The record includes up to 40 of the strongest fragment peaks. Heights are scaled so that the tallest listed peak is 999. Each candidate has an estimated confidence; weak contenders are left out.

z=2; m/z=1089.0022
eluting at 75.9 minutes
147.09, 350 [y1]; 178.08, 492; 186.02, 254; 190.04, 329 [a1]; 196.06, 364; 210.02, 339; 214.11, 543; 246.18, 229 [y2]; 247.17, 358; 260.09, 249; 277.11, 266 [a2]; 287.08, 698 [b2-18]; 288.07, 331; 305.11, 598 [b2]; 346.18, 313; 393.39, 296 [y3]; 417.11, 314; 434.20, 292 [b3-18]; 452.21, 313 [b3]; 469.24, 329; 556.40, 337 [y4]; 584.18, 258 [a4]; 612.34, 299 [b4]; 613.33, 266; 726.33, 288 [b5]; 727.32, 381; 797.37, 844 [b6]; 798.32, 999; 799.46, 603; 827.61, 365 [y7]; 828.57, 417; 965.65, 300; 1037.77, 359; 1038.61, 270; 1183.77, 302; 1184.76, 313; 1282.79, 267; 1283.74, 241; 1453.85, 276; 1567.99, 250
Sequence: (cam)-C(cam)SFC(cam)NAVVMSHGTLYFVK (favoured, 75%)
Neutral mass: 2175.990 Da

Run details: The enzyme used for digestion was trypsin. Fragmentation type: HCD. Fragment m/z values are accurate only to about 0.5.